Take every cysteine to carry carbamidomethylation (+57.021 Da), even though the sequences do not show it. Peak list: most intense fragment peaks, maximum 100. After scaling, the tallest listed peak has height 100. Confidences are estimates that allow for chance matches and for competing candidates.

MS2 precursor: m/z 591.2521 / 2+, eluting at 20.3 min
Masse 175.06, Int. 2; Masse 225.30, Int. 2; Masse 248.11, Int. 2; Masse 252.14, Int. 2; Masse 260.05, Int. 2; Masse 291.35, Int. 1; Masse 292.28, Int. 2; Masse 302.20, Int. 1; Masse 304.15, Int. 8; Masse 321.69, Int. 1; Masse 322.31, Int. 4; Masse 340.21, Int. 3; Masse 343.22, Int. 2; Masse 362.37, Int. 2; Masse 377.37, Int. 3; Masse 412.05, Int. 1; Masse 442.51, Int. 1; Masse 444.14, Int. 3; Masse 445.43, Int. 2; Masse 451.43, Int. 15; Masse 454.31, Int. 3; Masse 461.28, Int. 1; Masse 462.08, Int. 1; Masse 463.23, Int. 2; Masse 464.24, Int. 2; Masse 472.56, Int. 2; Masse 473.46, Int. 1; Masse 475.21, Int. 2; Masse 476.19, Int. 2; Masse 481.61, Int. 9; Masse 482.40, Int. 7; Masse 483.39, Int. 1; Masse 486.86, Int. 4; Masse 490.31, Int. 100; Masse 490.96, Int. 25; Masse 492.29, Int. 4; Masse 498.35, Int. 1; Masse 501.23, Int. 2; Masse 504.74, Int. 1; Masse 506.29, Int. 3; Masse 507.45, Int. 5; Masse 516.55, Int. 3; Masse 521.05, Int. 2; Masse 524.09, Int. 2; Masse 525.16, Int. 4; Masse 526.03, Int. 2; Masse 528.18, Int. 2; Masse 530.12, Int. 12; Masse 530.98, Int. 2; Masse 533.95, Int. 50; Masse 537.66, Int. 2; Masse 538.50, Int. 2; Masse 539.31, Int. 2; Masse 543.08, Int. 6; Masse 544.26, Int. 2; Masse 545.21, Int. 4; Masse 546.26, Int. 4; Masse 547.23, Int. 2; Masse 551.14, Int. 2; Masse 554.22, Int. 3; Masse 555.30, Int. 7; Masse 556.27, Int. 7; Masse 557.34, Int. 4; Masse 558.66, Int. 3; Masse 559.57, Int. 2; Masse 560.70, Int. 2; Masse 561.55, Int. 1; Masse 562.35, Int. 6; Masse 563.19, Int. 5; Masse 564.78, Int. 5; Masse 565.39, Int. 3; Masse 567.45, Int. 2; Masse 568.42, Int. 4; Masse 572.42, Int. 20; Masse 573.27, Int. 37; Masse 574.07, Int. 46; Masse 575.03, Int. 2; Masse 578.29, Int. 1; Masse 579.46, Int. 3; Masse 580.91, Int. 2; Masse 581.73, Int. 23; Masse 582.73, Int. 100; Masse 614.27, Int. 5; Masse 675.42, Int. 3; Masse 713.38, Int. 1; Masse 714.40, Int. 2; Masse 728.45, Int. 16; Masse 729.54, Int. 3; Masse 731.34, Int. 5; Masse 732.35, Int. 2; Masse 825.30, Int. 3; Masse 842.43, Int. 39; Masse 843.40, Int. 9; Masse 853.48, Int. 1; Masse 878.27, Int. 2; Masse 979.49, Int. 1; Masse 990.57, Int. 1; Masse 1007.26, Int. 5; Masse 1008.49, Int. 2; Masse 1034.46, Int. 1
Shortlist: {"DSHNNYFER": "99%"}
Mods: none
Formula: C50H68N16O18
Calculated mass: 1180.4897 Da
Bond coverage: 7 of 8
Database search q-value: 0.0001
Measured neutral mass: 1180.490 Da
Stretches of unproven order: E8-R9
Fragment matches:
304.15 y2
322.31 b3-H2O
340.21 b3
451.43 y3
454.31 b4
481.61 y7-H2O 2+
490.31 y7 2+
533.95 y8 2+
568.42 b5
582.73 precursor-H2O 2+
614.27 y4
714.40 b6-NH3
728.45 y5
729.54 y5 13C
731.34 b6
732.35 b6 13C
825.30 y6-NH3
842.43 y6
843.40 y6 13C
878.27 b7

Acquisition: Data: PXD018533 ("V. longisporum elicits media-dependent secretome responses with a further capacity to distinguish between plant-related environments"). organism=Verticillium longisporum. Supernatant proteins precipitated with TCA/acetone, separated by 12% SDS-PAGE, lanes cut into ten slices, in-gel trypsin digestion; C18 PepMap nano-LC with LTQ Velos Pro MS/MS; Proteome Discoverer Sequest/Mascot search, spectral counting. Experimental condition: strain: Vl43; material: culture supernatant (exoproteome); medium: simulated xylem medium; time: 4 days in test medium after 4 days pre-culture. Digestion was done with trypsin. Run on LTQ Orbitrap Velos, fragmented with CID. Fragment m/z values are accurate only to about 0.5.